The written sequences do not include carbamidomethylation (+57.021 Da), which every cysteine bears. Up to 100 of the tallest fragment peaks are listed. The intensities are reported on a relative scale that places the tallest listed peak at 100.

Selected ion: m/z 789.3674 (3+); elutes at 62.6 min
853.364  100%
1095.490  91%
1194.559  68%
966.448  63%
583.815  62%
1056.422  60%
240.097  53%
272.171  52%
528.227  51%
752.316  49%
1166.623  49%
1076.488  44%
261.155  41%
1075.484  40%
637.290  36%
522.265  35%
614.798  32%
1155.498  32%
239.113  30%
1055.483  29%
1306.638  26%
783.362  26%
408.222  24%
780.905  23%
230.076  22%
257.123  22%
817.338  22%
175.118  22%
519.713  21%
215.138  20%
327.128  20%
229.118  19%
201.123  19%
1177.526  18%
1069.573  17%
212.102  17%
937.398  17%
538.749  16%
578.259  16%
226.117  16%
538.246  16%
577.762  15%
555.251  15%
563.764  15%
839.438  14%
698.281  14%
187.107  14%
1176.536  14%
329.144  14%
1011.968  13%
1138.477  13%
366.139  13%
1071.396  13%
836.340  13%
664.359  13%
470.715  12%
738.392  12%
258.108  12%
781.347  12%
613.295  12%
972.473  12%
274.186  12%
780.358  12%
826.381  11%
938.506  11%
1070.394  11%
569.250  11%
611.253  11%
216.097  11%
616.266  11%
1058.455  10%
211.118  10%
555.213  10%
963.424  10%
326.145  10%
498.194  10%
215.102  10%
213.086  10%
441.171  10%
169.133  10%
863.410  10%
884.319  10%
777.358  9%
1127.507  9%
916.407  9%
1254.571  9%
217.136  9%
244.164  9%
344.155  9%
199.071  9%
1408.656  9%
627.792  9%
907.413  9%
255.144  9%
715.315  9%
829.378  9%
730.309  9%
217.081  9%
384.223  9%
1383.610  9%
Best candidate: QQSGGGGGSKNDVVELTDDNFNK
Confidence: 99%
Close rivals: none
Monoisotopic mass: 2365.0782 Da
Organism: Sparus aurata
Neutral mass: 2365.080 Da
Peptide ends: one end was not made by the enzyme
Peak annotations:
261.155  y2
408.222  y3
522.265  y4
637.290  y5
752.316  y6
853.364  y7
966.448  y8
1095.490  y9
1194.559  y10
1408.656  y12
1011.968  y20++
1055.483  y21++
257.123  b2
344.155  b3
836.340  y7-NH3
1177.526  y10-NH3
239.113  b2-H2O
240.097  b2-NH3
326.145  b3-H2O
327.128  b3-NH3
441.171  b5-NH3
498.194  b6-NH3
555.213  b7-NH3
611.253  b8-H2O
698.281  b9-H2O
826.381  b10-H2O
470.715  b11-H2O++
1056.422  b12-NH3
528.227  b12-H2O++
1155.498  b13-NH3
577.762  b13-H2O++
1254.571  b14-NH3
627.792  b14-NH3++
1383.610  b15-NH3
783.362  precursor-H2O+++
187.107  internal DV-CO
199.071  internal TD-H2O
201.123  internal VE-CO
215.102  internal DV
215.138  internal LT
216.097  internal QS
217.081  internal TD
229.118  internal VE
230.076  internal ND
329.144  internal NDV
578.259  b13-H2O++ isotope

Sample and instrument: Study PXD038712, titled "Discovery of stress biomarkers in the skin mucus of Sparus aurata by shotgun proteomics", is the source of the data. Sample source (organism): Sparus aurata. Sample details: material: skin mucus; treatment: hypoxia. Peptides were produced with trypsin as the protease. Instrument for these spectra: Q Exactive.